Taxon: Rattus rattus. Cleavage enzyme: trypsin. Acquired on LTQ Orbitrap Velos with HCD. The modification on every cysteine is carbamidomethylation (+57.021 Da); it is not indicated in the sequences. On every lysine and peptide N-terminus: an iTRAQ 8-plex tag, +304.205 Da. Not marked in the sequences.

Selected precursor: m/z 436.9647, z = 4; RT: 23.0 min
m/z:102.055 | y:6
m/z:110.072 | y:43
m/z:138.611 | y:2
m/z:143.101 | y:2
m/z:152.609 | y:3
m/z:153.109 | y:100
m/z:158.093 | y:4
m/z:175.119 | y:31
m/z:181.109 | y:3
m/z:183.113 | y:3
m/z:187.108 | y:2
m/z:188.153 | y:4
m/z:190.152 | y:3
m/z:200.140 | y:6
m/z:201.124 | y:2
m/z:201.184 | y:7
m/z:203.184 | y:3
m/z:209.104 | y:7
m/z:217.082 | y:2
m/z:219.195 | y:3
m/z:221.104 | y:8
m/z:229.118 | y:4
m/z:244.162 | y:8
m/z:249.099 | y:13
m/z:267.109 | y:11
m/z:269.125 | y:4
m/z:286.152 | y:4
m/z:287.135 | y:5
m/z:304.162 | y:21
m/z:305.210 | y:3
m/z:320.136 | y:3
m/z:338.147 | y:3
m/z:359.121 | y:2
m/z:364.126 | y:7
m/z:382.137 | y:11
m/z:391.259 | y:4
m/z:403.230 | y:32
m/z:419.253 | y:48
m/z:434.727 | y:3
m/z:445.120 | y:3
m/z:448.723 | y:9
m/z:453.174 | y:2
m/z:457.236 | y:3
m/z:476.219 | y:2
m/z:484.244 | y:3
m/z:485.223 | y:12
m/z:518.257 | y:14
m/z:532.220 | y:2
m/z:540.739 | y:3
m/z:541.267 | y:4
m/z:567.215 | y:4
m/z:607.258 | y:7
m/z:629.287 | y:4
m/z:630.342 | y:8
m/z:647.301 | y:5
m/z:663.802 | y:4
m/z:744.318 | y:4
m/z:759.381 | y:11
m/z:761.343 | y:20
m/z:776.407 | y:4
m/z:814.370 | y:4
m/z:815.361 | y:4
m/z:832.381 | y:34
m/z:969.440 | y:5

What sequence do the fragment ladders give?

The uncharged mass of the precursor at m/z 436.9647 (4+) is 1743.830 Da.

We read the y series from the C-terminus, starting from water plus a proton (19.018):
y1 175.119: +156.101 = R
y2 304.162: +129.043 = E
y3 403.230: +99.068 = V
y4 518.257: +115.027 = D
y5 647.301: +129.044 = E
y6 761.343: +114.042 = N
y7 832.381: +71.038 = A
y8 969.440: +137.059 = H
From the last y ion to the whole peptide (MH+): 775.40 = a stretch of undetermined residues

Stepping through the b ions from the N-terminus, beginning from a proton (1.007):
b1 419.253: +418.246 = N with the terminal +304.21
b? 776.407: +357.154 = a stretch of undetermined residues

So far the sequence reads N[gap 357.154]HANEDVER, with masses in place of the unread parts.

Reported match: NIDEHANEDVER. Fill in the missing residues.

IDE weighs 357.154, for the gap of 357.154.
Peptide mass: 1743.833 Da (calculated).

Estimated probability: 99%
Fragment assignments:
102.06  immonium E
110.07  immonium H
158.09  y1-17
175.12  y1
181.11  int. HA-28
201.12  int. ID-28
209.10  int. HA
229.12  int. ID
249.10  int. EH-18
267.11  int. EH
286.15  y2-18
287.14  y2-17
304.16  y2
305.21  whole tag
320.14  int. EHA-18
338.15  int. EHA
359.12  int. NED
364.13  int. DEH-18
382.14  int. DEH
391.26  a1
403.23  y3
419.25  b1
448.72  b5-17^2
453.17  int. DEHA
457.24  b5^2
476.22  y8-18^2
484.24  b6-17^2
485.22  y8^2
518.26  y4
540.74  y9-18^2
541.27  b7-17^2
607.26  y10^2
629.29  y5-18
630.34  b3-17
647.30  y5
663.80  y11^2
744.32  y6-17
759.38  b4-17
761.34  y6
776.41  b4
814.37  y7-18
815.36  y7-17
832.38  y7
969.44  y8